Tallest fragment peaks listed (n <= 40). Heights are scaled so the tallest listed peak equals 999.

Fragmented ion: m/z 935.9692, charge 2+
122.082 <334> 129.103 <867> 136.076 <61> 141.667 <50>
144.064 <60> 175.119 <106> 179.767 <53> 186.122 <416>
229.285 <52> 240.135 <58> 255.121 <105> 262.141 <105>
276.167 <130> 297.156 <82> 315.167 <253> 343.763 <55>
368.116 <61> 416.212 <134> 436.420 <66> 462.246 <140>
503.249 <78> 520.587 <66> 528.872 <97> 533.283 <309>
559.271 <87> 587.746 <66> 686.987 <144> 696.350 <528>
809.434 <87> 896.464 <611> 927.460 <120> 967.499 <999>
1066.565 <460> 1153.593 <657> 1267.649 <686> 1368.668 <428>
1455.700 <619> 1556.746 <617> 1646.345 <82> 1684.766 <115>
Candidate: GKETSTNSVASIYAWTR
Posterior probability: 99%
PTMs: none
Cleavages seen: 15 of 16
Protein: Isocitrate dehydrogenase [NADP] (GSPATT00005218001, A0BPK2)
Observed mass: 1869.924 Da
Labelled peaks: 175.12 is y1, 276.17 is y2, 462.25 is y3, 533.28 is y4, 696.35 is y5, 809.43 is y6, 896.46 is y7, 967.50 is y8, 1066.57 is y9, 1153.59 is y10, 1267.65 is y11, 1368.67 is y12, 1455.70 is y13, 1556.75 is y14, 186.12 is b2, 315.17 is b3, 416.21 is b4, 503.25 is b5, 297.16 is b3-18, 927.46 is prec-17^2, 136.08 is Y immonium

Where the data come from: The sample derives from Paramecium tetraurelia. The sample: material: whole-cell extract; time: beginning of sexual cycle (meiosis); medium: WGP medium, then starved; extract: anti-FLAG immunoprecipitate. Enzyme used for proteolysis: trypsin. What were the spectra measured on? Q Exactive.